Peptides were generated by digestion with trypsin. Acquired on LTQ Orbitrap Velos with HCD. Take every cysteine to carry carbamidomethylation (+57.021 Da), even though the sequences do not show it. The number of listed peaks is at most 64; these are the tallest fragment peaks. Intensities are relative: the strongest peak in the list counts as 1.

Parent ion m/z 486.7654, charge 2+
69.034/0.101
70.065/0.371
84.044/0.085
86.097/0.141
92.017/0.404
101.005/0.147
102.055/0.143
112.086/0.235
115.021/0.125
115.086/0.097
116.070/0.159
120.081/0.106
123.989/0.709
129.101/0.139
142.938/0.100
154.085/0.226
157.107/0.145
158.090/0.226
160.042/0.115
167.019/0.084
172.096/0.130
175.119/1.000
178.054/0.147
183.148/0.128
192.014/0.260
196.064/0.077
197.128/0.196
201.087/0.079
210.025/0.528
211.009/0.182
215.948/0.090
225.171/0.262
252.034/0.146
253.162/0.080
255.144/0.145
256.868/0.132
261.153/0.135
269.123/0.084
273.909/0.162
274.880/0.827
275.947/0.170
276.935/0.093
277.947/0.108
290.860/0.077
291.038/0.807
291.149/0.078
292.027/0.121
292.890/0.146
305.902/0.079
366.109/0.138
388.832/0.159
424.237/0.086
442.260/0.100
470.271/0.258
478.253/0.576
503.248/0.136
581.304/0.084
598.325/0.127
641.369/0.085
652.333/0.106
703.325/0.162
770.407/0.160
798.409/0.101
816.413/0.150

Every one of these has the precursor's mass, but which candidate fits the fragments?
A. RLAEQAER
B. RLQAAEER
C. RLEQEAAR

A, peptide RLAEQAER.

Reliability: confident
Peak assignments:
- 84.04: imm E-H2O
- 86.10: imm L/I
- 102.06: imm E
- 112.09: imm R-NH3
- 157.11: y1-H2O
- 158.09: y1-NH3
- 175.12: y1
- 253.16: b2-NH3
- 291.15: b5-NH3++
- 470.27: b4
- 478.25: prec-NH3++
- 503.25: y4
- 581.30: b5-NH3
- 598.33: b5
- 652.33: b6-NH3
- 703.33: y6
- 770.41: a7
- 798.41: b7
- 816.41: y7